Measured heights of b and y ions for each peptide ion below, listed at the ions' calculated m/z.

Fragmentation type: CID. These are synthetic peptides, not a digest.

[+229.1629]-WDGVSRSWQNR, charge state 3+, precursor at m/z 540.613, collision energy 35
175.12 9 y1
209.11 1 y3^2+
289.16 5 y2
416.25 7 b1
417.22 12 y3
423.72 2 y6^2+
465.75 23 b6^2+
467.24 7 y7^2+
509.27 7 b7^2+
516.77 3 y8^2+
531.28 100 b2
545.28 93 y9^2+
588.30 33 b3
602.79 17 y10^2+
603.30 27 y4
666.34 36 b9^2+
687.37 22 b4
690.33 35 y5
723.36 60 b10^2+
774.40 7 b5
933.46 3 y7

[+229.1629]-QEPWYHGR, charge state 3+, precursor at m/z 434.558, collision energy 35
175.12 4 y1
185.10 11 y3^2+
232.14 15 y2
266.63 17 y4^2+
358.23 9 b1
359.67 3 y5^2+
369.20 72 y3
408.20 100 y6^2+
472.72 2 y7^2+
487.27 94 b2
532.26 94 y4
535.77 10 b6^2+
564.28 3 b7^2+
584.32 28 b3
718.34 11 y5
770.40 37 b4
815.39 3 y6
933.47 9 b5

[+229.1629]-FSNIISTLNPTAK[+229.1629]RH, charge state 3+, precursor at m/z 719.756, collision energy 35
377.24 6 b1
469.79 19 y6^2+
578.31 19 b3
583.35 6 y8^2+
633.88 6 y9^2+
669.44 25 y3
677.39 12 y10^2+
691.40 44 b4
733.94 12 y11^2+
804.48 19 b5
891.51 38 b6
923.55 19 b13^2+
938.57 25 y6
992.56 31 b7
1001.60 100 b14^2+
1052.62 12 y7
1219.69 12 b9

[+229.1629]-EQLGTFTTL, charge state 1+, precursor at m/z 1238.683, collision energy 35
359.21 7 b1
487.27 35 b2
582.31 1 y5
600.36 42 b3
657.38 34 b4
752.42 1 y7
758.42 66 b5
880.48 7 y8
905.49 100 b6
1006.54 100 b7
1107.59 72 b8

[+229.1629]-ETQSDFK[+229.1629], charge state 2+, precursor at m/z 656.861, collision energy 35
359.21 14 b1
376.28 17 y1
427.23 1 y5^2+
460.26 10 b2
477.76 2 y6^2+
523.34 100 y2
588.32 11 b3
638.37 22 y3
675.35 6 b4
725.40 13 y4
790.38 99 b5
853.46 10 y5
937.45 8 b6
954.51 22 y6

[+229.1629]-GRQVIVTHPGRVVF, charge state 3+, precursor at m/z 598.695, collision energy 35
222.15 2 b2^2+
286.18 6 b3^2+
335.71 6 b4^2+
337.70 4 y6^2+
392.26 14 b5^2+
406.23 4 y7^2+
441.79 16 b6^2+
443.29 4 b2
456.76 4 y8^2+
492.31 20 b7^2+
506.29 4 y9^2+
520.32 4 y4
560.84 34 b8^2+
562.83 6 y10^2+
571.35 6 b3
577.35 26 y5
637.88 6 b10^2+
670.42 2 b4
674.40 100 y6
676.40 8 y12^2+
715.93 2 b11^2+
765.46 4 b12^2+
783.50 8 b5
811.46 18 y7
815.00 4 b13^2+
882.57 6 b6
912.51 14 y8
983.62 10 b7
1011.57 6 y9
1120.68 2 b8

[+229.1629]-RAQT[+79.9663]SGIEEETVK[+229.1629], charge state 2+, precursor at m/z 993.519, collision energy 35
376.28 71 y1
386.27 20 b1
455.72 1 b6^2+
457.31 10 b2
475.34 16 y2
512.26 1 b7^2+
538.81 4 y7^2+
576.39 36 y3
585.37 22 b3
610.83 2 y9^2+
641.31 4 b9^2+
705.43 44 y4
756.35 31 b11^2+
765.37 10 y11^2+
766.38 11 b4
800.89 3 y12^2+
805.88 21 b12^2+
834.48 50 y5
853.41 6 b5
910.43 17 b6
963.52 51 y6
1023.52 16 b7
1076.60 7 y7
1133.63 57 y8
1152.56 30 b8
1220.66 100 y9
1281.60 15 b9
1401.67 3 y10
1410.65 8 b10
1511.69 2 b11
1600.77 9 y12
1610.76 15 b12

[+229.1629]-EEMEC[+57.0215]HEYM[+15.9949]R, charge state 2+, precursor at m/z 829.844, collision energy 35
322.15 1 y2
359.21 27 b1
376.16 6 y5^2+
456.18 7 y6^2+
485.22 23 y3
488.26 52 b2
523.22 2 b6^2+
586.22 12 y8^2+
587.74 41 b7^2+
614.26 11 y4
619.30 33 b3
669.27 31 b8^2+
742.79 22 b9^2+
748.34 100 b4
751.32 38 y5
908.37 22 b5
911.35 36 y6
1040.39 14 y7
1045.43 15 b6
1171.43 32 y8
1174.47 79 b7
1300.48 20 y9
1337.53 16 b8
1484.57 10 b9

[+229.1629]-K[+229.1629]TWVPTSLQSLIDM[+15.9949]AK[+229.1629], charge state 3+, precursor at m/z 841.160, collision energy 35
344.74 3 b2^2+
376.28 19 y1
411.73 1 y5^2+
437.78 16 b3^2+
447.31 18 y2
487.32 39 b4^2+
511.79 3 y7^2+
535.84 1 b5^2+
575.82 3 y8^2+
586.37 11 b6^2+
587.43 5 b1
594.35 24 y3
629.88 27 b7^2+
686.42 33 b8^2+
688.48 3 b2
709.38 62 y4
750.45 100 b9^2+
774.93 15 y12^2+
793.97 52 b10^2+
822.46 44 y5
824.46 4 y13^2+
850.51 44 b11^2+
874.56 10 b3
907.05 80 b12^2+
935.54 14 y6
964.57 63 b13^2+
973.62 62 b4
1022.58 27 y7
1038.08 22 b14^2+
1073.60 27 b15^2+
1150.63 9 y8
1171.72 4 b6
1258.76 3 b7
1263.72 3 y9
1371.84 6 b8
1499.90 4 b9
1548.85 10 y12
1586.93 1 b10

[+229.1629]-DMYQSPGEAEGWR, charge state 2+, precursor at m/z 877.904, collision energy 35
345.20 47 b1
361.20 1 y2
418.22 60 y3
476.24 32 b2
547.26 5 y4
558.76 2 y10^2+
618.30 63 y5
639.30 47 b3
640.29 10 y11^2+
705.81 3 y12^2+
747.34 7 y6
767.36 95 b4
804.36 16 y7
854.39 98 b5
901.42 100 y8
951.44 3 b6
988.45 81 y9
1008.47 10 b7
1116.51 32 y10
1137.51 60 b8
1208.55 18 b9
1279.57 42 y11
1337.59 54 b10
1394.61 15 b11
1410.61 44 y12
1580.69 13 b12